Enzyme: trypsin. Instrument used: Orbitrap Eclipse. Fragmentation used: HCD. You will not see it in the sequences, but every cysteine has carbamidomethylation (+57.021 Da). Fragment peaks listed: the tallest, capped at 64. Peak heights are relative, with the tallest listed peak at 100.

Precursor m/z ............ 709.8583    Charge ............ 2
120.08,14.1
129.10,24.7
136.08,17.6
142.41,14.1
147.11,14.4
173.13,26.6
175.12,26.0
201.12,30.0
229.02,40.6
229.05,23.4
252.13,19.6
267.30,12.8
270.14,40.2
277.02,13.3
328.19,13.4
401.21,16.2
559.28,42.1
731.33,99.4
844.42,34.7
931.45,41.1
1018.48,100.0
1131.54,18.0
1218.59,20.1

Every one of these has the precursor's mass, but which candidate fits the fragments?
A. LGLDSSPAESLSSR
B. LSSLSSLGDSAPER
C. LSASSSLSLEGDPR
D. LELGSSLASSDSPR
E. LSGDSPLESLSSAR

Option B, LSSLSSLGDSAPER.

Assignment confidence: almost certain
Fragment matches:
y10: 1018.48
y7: 731.33
y5: 559.28
y9: 931.45
b3-H2O: 270.14
y8: 844.42
b2: 201.12
a2: 173.13
y1: 175.12
y12: 1218.59
y3: 401.21